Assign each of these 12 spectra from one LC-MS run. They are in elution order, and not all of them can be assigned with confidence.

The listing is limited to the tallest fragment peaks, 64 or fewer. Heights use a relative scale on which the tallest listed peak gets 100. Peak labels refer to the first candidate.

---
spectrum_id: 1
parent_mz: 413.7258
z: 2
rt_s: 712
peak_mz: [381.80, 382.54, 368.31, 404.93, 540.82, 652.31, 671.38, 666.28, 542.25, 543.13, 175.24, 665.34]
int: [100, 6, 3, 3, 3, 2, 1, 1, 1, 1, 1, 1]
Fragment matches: no assignments
Best hit: no reliable match

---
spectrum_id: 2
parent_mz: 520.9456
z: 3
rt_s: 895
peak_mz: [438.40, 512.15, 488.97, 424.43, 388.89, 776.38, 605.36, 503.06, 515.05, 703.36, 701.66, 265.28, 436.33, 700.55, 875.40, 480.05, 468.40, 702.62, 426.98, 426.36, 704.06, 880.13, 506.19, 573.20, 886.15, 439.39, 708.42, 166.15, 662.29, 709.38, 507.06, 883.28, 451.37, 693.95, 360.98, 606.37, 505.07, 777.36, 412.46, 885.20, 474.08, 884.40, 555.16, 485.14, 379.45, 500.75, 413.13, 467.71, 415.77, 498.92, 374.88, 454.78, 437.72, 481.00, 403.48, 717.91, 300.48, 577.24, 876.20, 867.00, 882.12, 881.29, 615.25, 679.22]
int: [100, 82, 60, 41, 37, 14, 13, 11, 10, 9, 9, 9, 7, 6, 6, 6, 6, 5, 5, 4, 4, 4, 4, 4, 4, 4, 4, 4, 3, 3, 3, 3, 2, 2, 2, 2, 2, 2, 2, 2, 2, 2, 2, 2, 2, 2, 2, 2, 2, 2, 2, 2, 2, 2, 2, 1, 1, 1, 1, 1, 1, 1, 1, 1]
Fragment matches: no assignments
Best hit: unknown

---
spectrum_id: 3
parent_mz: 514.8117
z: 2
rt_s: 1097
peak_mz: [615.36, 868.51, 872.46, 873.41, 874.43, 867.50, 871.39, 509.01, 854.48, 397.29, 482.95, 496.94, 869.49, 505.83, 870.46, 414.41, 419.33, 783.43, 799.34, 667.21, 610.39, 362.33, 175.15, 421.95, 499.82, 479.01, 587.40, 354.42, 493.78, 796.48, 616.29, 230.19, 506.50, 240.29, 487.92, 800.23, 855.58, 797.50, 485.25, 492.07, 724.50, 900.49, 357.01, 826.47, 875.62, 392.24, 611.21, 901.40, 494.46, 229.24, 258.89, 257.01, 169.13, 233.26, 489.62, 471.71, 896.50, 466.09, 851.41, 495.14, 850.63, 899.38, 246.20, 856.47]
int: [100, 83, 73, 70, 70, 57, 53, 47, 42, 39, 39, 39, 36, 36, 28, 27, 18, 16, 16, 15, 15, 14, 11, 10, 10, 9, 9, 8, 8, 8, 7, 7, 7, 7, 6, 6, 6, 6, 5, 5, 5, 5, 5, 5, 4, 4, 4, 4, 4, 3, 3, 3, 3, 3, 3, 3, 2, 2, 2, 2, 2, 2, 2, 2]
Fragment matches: y1 175.15, y2 246.20, y4 414.41, y6 610.39, y7 667.21, b1 362.33, b2 419.33, b4 615.36, b6 783.43, b7 854.48, y2-17 229.24, a4 587.40, precursor-18^2 505.83, y6 isotope 611.21, b4 isotope 616.29, b7 isotope 855.58
Best hit: [+304.2071]-GGPVPAAR - 90%
Molecular formula: C39[13C]7H78N12[15N]2O12
Explained intensity: 28%
Backbone bonds with an ion: 5 of 7
Organism: Homo sapiens

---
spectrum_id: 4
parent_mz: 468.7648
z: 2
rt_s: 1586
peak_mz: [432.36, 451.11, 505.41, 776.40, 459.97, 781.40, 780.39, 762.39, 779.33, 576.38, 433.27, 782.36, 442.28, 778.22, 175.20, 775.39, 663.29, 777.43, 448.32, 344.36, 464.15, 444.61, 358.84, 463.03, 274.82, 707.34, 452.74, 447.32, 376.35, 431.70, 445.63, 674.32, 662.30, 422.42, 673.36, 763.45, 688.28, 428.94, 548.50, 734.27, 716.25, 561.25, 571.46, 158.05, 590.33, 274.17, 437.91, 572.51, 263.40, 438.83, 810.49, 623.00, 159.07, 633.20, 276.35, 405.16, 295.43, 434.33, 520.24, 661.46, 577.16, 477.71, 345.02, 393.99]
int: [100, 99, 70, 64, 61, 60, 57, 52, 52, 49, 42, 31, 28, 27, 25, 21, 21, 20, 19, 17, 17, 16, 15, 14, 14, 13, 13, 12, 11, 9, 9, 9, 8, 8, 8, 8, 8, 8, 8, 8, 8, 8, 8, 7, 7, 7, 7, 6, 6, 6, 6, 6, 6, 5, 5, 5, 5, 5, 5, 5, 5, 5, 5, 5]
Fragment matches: no assignments
Best hit: no confident match

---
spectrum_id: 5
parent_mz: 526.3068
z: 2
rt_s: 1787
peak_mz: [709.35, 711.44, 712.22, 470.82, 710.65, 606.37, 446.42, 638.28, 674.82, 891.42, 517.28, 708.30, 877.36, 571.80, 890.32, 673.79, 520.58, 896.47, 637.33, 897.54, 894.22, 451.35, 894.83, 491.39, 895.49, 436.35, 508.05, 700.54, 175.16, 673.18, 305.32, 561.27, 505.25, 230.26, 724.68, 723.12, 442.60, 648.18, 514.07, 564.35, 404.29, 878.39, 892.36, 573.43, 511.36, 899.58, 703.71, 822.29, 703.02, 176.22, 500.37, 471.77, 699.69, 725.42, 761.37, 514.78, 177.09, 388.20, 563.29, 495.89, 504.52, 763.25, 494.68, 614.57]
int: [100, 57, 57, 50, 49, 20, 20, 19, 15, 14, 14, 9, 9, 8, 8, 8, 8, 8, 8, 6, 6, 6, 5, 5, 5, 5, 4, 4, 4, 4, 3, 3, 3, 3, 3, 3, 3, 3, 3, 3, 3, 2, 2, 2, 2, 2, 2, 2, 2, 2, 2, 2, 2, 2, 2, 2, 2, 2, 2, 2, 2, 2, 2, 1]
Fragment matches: no assignments
Best hit: no peptide assigned

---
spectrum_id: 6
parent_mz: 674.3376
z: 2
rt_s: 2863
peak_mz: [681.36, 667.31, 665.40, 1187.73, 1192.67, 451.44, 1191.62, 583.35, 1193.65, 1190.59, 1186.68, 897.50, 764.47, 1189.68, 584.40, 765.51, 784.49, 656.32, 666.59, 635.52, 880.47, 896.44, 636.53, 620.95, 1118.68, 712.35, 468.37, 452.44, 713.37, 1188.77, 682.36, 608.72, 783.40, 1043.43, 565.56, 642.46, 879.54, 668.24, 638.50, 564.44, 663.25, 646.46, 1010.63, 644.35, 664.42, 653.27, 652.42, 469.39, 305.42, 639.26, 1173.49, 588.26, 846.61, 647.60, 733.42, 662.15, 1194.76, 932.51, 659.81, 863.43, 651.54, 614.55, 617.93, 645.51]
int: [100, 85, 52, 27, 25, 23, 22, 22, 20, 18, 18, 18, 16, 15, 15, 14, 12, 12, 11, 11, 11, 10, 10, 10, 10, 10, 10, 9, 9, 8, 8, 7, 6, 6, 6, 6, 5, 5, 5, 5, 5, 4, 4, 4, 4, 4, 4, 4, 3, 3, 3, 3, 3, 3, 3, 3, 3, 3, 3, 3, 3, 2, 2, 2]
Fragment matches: y5 681.36, b3 667.31, b4 764.47, b5 863.43, b6 1010.63, b7 1173.49, y3-17 468.37, precursor-18^2 665.40, y3-17 isotope 469.39, b3 isotope 668.24, y5 isotope 682.36
Best hit: [+304.2071]-SC[+57.0215]DPVFYR - 65%; else anything else - 35%

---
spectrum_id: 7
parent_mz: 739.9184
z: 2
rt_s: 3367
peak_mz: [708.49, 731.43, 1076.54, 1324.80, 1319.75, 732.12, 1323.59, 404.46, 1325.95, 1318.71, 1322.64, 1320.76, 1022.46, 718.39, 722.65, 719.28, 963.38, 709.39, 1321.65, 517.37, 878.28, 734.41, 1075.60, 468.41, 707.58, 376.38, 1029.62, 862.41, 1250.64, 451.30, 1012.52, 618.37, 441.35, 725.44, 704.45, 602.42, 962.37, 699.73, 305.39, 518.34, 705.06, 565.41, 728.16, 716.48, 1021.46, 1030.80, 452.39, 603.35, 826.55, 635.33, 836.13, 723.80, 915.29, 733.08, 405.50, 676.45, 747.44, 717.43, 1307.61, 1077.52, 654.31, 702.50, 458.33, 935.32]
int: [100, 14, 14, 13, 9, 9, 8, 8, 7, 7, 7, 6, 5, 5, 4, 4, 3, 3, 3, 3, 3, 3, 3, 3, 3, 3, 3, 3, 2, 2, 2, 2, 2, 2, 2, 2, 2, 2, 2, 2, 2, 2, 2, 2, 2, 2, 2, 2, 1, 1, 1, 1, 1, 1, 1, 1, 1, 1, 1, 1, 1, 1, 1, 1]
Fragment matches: y6 602.42, y9 962.37, y10 1075.60, b1 404.46, b2 517.37, b3 618.37, y4-17 441.35, a1 376.38, a4 718.39, b1 isotope 405.50
Best hit: [+304.2071]-VLTQMGSPSVR - 65%; else anything else - 35%

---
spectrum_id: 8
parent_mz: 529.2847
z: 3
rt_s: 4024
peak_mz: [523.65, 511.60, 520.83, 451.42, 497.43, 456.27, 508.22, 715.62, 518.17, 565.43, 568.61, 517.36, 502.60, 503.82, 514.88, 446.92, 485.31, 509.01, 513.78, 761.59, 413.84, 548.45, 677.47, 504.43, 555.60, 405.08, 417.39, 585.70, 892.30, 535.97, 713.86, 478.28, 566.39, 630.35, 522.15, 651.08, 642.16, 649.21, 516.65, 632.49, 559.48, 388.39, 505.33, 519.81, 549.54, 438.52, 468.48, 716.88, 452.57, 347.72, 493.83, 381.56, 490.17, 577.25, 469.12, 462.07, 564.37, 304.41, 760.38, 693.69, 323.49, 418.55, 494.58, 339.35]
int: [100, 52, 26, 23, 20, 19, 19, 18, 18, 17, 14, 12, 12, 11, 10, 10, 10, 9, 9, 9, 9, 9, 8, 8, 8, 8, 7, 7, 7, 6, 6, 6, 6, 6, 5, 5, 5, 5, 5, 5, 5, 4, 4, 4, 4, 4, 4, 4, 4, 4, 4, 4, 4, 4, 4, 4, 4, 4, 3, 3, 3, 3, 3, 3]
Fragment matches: y1 451.42, b1 468.48, b5^2 446.92, b7^2 568.61, y3-17 677.47, b6-18^2 or y6-18^2 502.60, y6^2 or b6^2 511.60, y2 or b2 565.43, precursor-18^3 523.65, y1 isotope 452.57
Best hit: [+304.2071]-YPPDDENK[+304.2071] - 35%; else anything else - 65%

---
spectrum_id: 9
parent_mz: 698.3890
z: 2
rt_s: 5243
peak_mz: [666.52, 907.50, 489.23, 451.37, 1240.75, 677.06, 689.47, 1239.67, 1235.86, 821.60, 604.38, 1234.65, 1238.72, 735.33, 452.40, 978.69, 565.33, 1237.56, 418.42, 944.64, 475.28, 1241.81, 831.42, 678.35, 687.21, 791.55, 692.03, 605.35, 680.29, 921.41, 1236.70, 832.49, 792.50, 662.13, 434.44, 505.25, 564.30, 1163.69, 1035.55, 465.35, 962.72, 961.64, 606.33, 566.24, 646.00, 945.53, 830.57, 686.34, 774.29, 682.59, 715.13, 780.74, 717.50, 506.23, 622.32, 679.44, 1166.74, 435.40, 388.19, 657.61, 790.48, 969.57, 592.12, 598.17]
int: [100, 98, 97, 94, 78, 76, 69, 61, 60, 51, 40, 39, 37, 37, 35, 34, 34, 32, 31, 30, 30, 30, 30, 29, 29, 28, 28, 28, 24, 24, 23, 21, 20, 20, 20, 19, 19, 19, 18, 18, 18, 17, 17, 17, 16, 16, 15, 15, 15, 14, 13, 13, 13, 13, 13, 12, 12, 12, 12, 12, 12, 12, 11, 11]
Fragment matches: y3 489.23, y6 774.29, y7 921.41, b2 475.28, b3 622.32, b4 735.33, b6 907.50, b7 1035.55, b4-18 717.50, y4 or b3-18 604.38, precursor-18^2 689.47
Best hit: [+304.2071]-GIFLGDQWR - 60%; else anything else - 40%

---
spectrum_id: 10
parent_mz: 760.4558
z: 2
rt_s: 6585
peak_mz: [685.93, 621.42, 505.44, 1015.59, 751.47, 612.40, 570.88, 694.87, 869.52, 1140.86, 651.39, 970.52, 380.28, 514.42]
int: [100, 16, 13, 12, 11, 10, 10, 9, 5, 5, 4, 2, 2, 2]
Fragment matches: no assignments
Best hit: not identified

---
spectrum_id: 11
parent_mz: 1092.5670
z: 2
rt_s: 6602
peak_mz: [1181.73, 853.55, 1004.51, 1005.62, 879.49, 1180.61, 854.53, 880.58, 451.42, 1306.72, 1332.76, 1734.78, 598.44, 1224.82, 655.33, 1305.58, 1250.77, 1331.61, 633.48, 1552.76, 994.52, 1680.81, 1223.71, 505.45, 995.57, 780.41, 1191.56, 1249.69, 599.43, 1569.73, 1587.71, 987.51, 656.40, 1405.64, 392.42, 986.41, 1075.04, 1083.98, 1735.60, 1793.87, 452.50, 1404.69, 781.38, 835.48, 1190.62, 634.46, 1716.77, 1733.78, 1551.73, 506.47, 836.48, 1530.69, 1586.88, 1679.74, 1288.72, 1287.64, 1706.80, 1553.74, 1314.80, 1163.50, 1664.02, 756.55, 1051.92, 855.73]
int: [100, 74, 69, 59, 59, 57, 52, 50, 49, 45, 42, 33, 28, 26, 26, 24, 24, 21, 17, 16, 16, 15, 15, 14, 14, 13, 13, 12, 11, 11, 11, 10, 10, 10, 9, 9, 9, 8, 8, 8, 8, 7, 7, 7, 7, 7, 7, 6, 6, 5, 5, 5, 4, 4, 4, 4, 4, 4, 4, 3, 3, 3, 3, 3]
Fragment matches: no assignments
Best hit: no peptide assigned

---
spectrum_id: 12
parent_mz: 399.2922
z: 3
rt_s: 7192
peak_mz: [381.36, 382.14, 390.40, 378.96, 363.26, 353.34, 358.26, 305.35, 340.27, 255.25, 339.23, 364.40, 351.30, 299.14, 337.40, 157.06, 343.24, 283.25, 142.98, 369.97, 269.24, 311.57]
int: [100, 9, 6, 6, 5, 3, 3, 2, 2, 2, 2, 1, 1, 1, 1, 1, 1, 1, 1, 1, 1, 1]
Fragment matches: no assignments
Best hit: no confident match

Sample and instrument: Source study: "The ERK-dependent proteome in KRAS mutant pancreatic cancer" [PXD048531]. The sample was taken from Homo sapiens. Recorded for this sample: material: cultured cells; health: pancreatic ductal adenocarcinoma (KRAS mutant); extract: total peptides (global proteome); multiplexed conditions: SCH772984 1 uM vs vehicle (DMSO), 1 h and 24 h; fraction: 16. Digestion was done with trypsin. Note that the data were acquired on Orbitrap Fusion Lumos with CID fragmentation. Low-resolution MS/MS; allow 0.5 m/z on fragment masses.